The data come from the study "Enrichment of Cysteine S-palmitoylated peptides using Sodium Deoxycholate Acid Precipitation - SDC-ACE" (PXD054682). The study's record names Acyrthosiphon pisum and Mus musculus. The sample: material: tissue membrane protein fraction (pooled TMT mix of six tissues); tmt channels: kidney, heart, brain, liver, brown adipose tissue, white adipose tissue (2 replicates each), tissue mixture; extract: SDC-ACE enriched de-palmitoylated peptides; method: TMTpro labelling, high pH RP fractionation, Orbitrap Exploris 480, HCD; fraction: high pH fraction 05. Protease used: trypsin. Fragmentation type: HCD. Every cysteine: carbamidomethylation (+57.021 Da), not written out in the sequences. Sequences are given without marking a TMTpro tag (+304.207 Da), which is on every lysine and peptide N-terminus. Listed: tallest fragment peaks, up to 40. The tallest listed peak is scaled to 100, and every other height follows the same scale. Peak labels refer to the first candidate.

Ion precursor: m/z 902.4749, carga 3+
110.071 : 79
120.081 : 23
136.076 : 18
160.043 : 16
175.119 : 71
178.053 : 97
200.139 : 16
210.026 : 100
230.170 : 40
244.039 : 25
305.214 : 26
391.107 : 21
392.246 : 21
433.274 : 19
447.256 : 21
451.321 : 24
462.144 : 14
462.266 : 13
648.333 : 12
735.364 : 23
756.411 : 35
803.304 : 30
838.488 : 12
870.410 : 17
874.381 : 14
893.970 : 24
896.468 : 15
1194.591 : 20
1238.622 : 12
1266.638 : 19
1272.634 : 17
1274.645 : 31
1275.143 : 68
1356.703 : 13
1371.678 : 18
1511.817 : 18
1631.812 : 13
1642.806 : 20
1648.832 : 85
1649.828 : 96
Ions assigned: 175.119 (y1) | 305.214 (cleaved tag) | 392.246 (b1) | 462.266 (y4) | 648.333 (y6) | 735.364 (y7) | 756.411 (y11 2+) | 896.468 (precursor-H2O 3+) | 1194.591 (b9) | 1511.817 (y11)
Call: SASNNSTIDSAWKSGETSVR
Confidence: 90%
Modified residues: only the fixed ones
Bonds covered: 6 of 19
From protein: E3 ubiquitin-protein ligase HUWE1 (Huwe1, Q7TMY8)
Position in protein: 1631-1650
Neutral mass: 2704.403 Da
Cleavage: one end was not made by the enzyme
Stretches of unproven order: A2-D9, S10-K13, G15-E16, T17-V19